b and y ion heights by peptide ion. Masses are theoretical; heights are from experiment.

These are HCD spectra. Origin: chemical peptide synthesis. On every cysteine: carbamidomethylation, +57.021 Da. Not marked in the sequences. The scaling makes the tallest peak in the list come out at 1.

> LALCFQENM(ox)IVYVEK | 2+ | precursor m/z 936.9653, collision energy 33
147.113|0.26 (y1+)
185.128|0.79 (b2+)
276.155|0.51 (y2+)
298.213|0.30 (b3+)
375.224|0.46 (y3+)
458.243|0.12 (b4+)
538.287|1.00 (y4+)
605.312|0.03 (b5+)
637.356|0.42 (y5+)
733.370|0.03 (b6+)
750.440|0.18 (y6+)
862.413|0.07 (b7+)
897.475|0.08 (y7+)
976.456|0.03 (b8+)
1011.518|0.25 (y8+)
1123.491|0.11 (b9+)
1140.561|0.27 (y9+)
1236.575|0.03 (b10+)
1268.619|0.23 (y10+)
1415.688|0.20 (y11+)
1575.718|0.04 (y12+)

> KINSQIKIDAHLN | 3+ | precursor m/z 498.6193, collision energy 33
133.061|0.45 (y1+)
242.186|0.14 (b2+)
246.145|0.38 (y2+)
286.164|0.01 (b5++)
341.680|0.02 (y6++)
356.229|0.06 (b3+)
383.204|0.18 (y3+)
405.727|0.09 (y7++)
454.241|0.24 (y4+)
462.269|0.03 (y8++)
463.295|0.06 (b8++)
520.809|0.09 (b9++)
526.298|0.06 (y9++)
556.327|0.37 (b10++)
569.268|0.27 (y5+)
569.814|0.15 (y10++)
571.320|0.21 (b5+)
624.857|1.00 (b11++)
626.836|0.42 (y11++)
681.399|0.04 (b12++)
682.352|0.36 (y6+)
683.378|0.38 (y12++)
684.404|0.32 (b6+)
810.447|0.19 (y7+)
812.499|0.04 (b7+)
923.531|0.05 (y8+)
1111.647|0.02 (b10+)
1138.621|0.02 (y10+)

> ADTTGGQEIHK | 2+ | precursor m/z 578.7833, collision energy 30
147.113|0.19 (y1+)
187.071|0.29 (b2+)
284.172|0.23 (y2+)
288.119|0.15 (b3+)
397.256|0.07 (y3+)
435.227|0.26 (y8++)
485.751|0.38 (y9++)
526.298|0.06 (y4+)
543.265|0.19 (y10++)
711.378|0.22 (y6+)
768.400|1.00 (y7+)
869.448|0.49 (y8+)
970.495|0.18 (y9+)

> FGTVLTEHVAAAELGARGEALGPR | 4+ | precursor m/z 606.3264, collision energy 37
175.119|0.04 (y1+)
205.097|0.21 (b2+)
272.172|0.02 (y2+)
306.145|0.09 (b3+)
329.193|0.03 (y3+)
405.213|0.01 (b4+)
428.243|0.01 (y8++)
442.277|0.01 (y4+)
443.227|0.01 (b8++)
463.762|0.01 (y9++)
492.273|0.06 (y10++)
513.314|0.07 (y5+)
548.815|0.22 (y11++)
558.973|0.18 (y17+++)
601.987|0.02 (y18+++)
613.336|0.05 (y12++)
635.669|0.08 (y19+++)
642.357|0.01 (y6+)
648.855|0.13 (y13++)
673.364|0.14 (y20+++)
684.373|0.27 (y14++)
699.378|0.06 (y7+)
706.387|0.04 (y21+++)
719.892|1.00 (y15++)
720.380|0.73 (b14++)
740.069|0.02 (y22+++)
759.077|0.06 (y23+++)
769.426|0.54 (y16++)
837.955|0.29 (y17++)
885.446|0.01 (b8+)
902.477|0.15 (y18++)
953.000|0.21 (y19++)
1009.543|0.08 (y20++)
1059.077|0.01 (y21++)

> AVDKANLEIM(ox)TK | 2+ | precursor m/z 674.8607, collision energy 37
147.113|0.52 (y1+)
171.113|0.74 (b2+)
248.160|0.82 (y2+)
286.140|0.29 (b3+)
395.196|1.00 (y3+)
414.235|0.20 (b4+)
485.272|0.52 (b5+)
508.280|0.60 (y4+)
532.294|0.16 (y9++)
589.808|0.11 (y10++)
599.315|0.24 (b6+)
637.323|0.46 (y5+)
639.342|0.06 (y11++)
712.399|0.22 (b7+)
750.407|0.29 (y6+)
841.441|0.34 (b8+)
864.450|0.54 (y7+)
935.487|0.63 (y8+)
954.525|0.12 (b9+)
1063.582|0.08 (y9+)
1178.609|0.19 (y10+)

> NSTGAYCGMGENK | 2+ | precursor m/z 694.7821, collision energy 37
147.113|0.14 (y1+)
202.082|0.60 (b2+)
261.156|0.67 (y2+)
390.198|0.08 (y3+)
447.220|0.69 (y4+)
479.691|0.10 (y8++)
578.260|0.22 (y5+)
635.282|0.93 (y6+)
795.312|1.00 (y7+)
958.376|0.72 (y8+)
1029.413|0.22 (y9+)
1086.434|0.58 (y10+)
1187.482|0.17 (y11+)

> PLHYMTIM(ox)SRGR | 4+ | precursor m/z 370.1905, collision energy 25
130.085|0.08 (y3+++)
174.605|0.10 (b3++)
175.119|0.14 (y1+)
211.144|0.06 (b2+)
232.140|0.03 (y2+)
238.140|0.03 (y4++)
256.137|0.06 (b4++)
311.658|0.08 (y5++)
321.657|0.05 (b5++)
323.165|0.02 (y8+++)
348.203|0.49 (b3+)
368.200|0.29 (y6++)
372.181|0.03 (b6++)
418.724|1.00 (y7++)
423.206|0.27 (y10+++)
428.723|0.02 (b7++)
460.901|0.23 (y11+++)
484.244|0.55 (y8++)
511.266|0.29 (b4+)
565.776|0.34 (y9++)
634.305|0.02 (y10++)
642.307|0.03 (b5+)
743.354|0.03 (b6+)